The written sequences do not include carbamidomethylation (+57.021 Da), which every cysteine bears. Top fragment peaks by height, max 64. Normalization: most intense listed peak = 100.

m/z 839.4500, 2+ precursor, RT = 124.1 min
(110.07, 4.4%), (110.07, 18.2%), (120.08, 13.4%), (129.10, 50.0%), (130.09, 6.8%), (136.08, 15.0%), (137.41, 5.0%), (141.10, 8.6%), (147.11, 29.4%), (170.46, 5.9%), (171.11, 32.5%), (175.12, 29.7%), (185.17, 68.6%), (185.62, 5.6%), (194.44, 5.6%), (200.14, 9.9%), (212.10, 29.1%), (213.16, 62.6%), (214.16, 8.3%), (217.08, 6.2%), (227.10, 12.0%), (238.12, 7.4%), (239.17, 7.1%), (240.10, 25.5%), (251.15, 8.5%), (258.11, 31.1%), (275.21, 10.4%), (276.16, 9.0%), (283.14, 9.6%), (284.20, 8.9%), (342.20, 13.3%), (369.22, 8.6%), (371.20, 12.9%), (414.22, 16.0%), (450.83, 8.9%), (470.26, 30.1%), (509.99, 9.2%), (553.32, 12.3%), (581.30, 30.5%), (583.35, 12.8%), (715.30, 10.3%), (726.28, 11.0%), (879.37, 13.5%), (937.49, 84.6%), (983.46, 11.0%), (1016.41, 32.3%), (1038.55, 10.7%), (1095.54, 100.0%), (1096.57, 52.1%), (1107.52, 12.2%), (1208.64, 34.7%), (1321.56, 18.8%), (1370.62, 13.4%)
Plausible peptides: {"VIEQLGTPSAEFMKK": 0.99}
Modifications: none
Calculated monoisotopic mass: 1676.8807 Da
Precursor error: +2.8 ppm
Bonds covered: 9 of 14
Observed mass: 1676.885 Da
Stretches of unproven order: V1-I2, P8-E11, F12-M13
Fragment ions:
(110.07, 4.4%) n/a, (110.07, 18.2%) n/a, (120.08, 13.4%) imm(F), (129.10, 50.0%) y_1-18, (130.09, 6.8%) y_1-17, (136.08, 15.0%) n/a, (137.41, 5.0%) n/a, (141.10, 8.6%) n/a, (147.11, 29.4%) y_1, (170.46, 5.9%) n/a, (171.11, 32.5%) int LG, (175.12, 29.7%) n/a, (185.17, 68.6%) a_2, (185.62, 5.6%) n/a, (194.44, 5.6%) n/a, (200.14, 9.9%) n/a, (212.10, 29.1%) n/a, (213.16, 62.6%) b_2, (214.16, 8.3%) n/a, (217.08, 6.2%) n/a, (227.10, 12.0%) n/a, (238.12, 7.4%) n/a, (239.17, 7.1%) n/a, (240.10, 25.5%) int EQ-18, (251.15, 8.5%) n/a, (258.11, 31.1%) int EQ, (275.21, 10.4%) y_2, (276.16, 9.0%) n/a, (283.14, 9.6%) n/a, (284.20, 8.9%) n/a, (342.20, 13.3%) b_3, (369.22, 8.6%) int LGTP, (371.20, 12.9%) int IEQ, (414.22, 16.0%) n/a, (450.83, 8.9%) n/a, (470.26, 30.1%) b_4, (509.99, 9.2%) n/a, (553.32, 12.3%) y_4, (581.30, 30.5%) n/a, (583.35, 12.8%) b_5, (715.30, 10.3%) n/a, (726.28, 11.0%) n/a, (879.37, 13.5%) n/a, (937.49, 84.6%) y_8, (983.46, 11.0%) n/a, (1016.41, 32.3%) n/a, (1038.55, 10.7%) y_9, (1095.54, 100.0%) y_10, (1096.57, 52.1%) n/a, (1107.52, 12.2%) n/a, (1208.64, 34.7%) y_11, (1321.56, 18.8%) n/a, (1370.62, 13.4%) n/a

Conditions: Sample origin: Homo sapiens. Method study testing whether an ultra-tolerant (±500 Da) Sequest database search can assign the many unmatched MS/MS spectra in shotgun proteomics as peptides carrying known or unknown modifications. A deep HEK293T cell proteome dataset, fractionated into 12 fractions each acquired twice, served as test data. Sample details: strain: HEK293T; material: cells; method: Q Exactive, data-dependent MS/MS. The enzyme used for digestion was trypsin. Spectra were acquired by HCD fragmentation.